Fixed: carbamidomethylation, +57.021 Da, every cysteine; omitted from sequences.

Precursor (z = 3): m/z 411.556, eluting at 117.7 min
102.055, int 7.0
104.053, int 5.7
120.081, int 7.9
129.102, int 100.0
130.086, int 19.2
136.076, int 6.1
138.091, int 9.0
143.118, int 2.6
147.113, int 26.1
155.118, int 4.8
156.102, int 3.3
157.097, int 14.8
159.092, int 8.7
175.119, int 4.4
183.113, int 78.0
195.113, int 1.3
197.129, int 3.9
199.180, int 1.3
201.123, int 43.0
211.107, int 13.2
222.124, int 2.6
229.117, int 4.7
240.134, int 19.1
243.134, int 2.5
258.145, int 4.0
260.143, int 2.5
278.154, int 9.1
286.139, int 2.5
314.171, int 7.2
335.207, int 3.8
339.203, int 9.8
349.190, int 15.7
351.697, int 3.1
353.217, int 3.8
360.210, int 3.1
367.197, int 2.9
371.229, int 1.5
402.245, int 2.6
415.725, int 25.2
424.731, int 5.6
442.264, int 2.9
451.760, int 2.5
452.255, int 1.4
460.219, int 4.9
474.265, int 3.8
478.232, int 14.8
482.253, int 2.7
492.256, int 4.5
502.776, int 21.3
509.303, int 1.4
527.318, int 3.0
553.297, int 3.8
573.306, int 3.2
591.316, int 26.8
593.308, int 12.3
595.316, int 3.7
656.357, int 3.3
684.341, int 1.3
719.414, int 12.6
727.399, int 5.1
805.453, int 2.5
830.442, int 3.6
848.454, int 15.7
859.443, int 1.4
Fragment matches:
- y1-H2O, 129.102
- a2, 201.123
- y5, 591.316
- y1, 147.113
- y7-H2O++, 415.725
- y9++, 502.776
- y1-NH3, 130.086
- y7, 848.454
- y3, 349.190
- y4, 478.232
- int. VG, 157.097
- b2-H2O, 211.107
- y6, 719.414
- y2, 278.154
- int. LEA, 314.171
- a1, 102.055
- immonium M, 104.053
- y7++, 424.731
- y4-H2O, 460.219
- b2, 229.117
- a3, 258.145
- int. EKL-H2O, 353.217
- y8++, 474.265
- y7-H2O, 830.442
- y5-H2O, 573.306
- y6-NH3++, 351.697
- y6++, 360.210
- int. KLEA, 442.264
- b4-H2O, 367.197
- y2-H2O, 260.143
- int. LE, 243.134
- b3, 286.139
- int. EKL, 371.229
Peptide: EVGVEKLEAMK
ID confidence: very strong
Modifications: none | Elemental formula: C53H93N13O18S | Theoretical neutral mass: 1231.6482 Da | Explained intensity: 66% | From protein: Methionine synthase reductase (MTRR, Q9UBK8) | Location: 671-681 | Measured neutral mass: 1231.646 Da

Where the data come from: The sample originates from Homo sapiens. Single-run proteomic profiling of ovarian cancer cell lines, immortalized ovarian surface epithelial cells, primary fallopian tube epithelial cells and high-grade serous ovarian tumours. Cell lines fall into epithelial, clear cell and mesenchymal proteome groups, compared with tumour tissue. Enzyme: trypsin. Fragmentation was carried out by HCD.